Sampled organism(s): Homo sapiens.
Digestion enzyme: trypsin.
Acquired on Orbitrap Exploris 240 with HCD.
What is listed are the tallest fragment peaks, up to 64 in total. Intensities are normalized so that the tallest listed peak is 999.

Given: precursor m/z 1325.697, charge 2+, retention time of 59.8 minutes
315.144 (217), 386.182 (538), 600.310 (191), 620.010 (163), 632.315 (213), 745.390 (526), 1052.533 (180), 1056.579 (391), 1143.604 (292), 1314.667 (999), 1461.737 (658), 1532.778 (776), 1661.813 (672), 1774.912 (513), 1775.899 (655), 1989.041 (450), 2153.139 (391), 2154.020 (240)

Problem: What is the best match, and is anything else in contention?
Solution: WQALYTLLEAFGNSPTIINGNATR - high

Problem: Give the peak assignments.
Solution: 315.144 b2, 386.182 b3, 632.315 y6, 745.390 y7, 1056.579 y10, 1143.604 y11, 1314.667 y13, 1461.737 y14, 1532.778 y15, 1661.813 y16, 1774.912 y17, 1989.041 y19

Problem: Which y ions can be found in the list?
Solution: y6, y7, y10, y11, y13, y14, y15, y16, y17 and y19.

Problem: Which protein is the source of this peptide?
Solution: Unconventional myosin-XVIIIa (MYO18A, Q92614), residues 532 to 555.

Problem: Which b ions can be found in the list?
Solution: b2 and b3.